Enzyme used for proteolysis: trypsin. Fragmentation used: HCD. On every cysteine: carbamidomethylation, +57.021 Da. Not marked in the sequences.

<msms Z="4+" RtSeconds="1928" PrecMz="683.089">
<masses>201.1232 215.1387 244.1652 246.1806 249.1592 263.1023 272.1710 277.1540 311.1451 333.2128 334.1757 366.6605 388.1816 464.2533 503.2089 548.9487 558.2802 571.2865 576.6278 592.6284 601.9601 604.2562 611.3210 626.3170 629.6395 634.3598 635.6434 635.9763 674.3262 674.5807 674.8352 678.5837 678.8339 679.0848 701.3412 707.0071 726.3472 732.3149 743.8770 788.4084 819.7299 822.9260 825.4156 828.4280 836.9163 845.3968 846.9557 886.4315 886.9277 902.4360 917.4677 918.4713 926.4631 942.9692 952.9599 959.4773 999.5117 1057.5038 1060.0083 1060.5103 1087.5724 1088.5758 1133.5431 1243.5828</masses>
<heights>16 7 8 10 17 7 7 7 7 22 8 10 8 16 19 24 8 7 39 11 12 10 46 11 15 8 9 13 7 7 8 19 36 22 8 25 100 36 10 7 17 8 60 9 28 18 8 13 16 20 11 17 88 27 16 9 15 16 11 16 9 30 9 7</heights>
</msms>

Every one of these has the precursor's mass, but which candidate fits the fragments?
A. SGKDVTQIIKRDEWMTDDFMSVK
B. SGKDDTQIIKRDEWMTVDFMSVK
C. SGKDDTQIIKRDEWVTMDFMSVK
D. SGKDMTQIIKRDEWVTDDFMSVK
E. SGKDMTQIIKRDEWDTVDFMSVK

The peptide is SGKDDTQIIKRDEWMTVDFMSVK (B).

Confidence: firm
Annotation: y6 (726.3472) | y8 (926.4631) | y7 (825.4156) | y5 (611.3210) | b7 (732.3149) | precursor-NH3(4+) (678.8339) | b14(2+) (836.9163) | y15(2+) (942.9692) | b18(3+) (707.0071) | y3 (333.2128) | precursor-NH3(4+) isotope (679.0848) | b15(2+) (902.4360) | precursor-H2O(4+) (678.5837) | b5 (503.2089) | b8 (845.3968) | y20(3+) (819.7299) | y14(2+) isotope (886.9277) | b18(2+) isotope (1060.5103) | b16(2+) (952.9599) | y4 (464.2533) | internal-TV (201.1232) | y9 (1057.5038) | y16(2+) (999.5117) | y14(2+) (886.4315) | b16(3+) isotope (635.9763) | b15(3+) (601.9601) | b18(2+) (1060.0083) | b13(2+) (743.8770) | b7(2+) (366.6605) | y2 (246.1806) | b6 (604.2562) | b19(2+) (1133.5431) | b16(3+) (635.6434) | b14(3+) (558.2802) | b4 (388.1816) | internal-DF (263.1023) | y10 (1243.5828)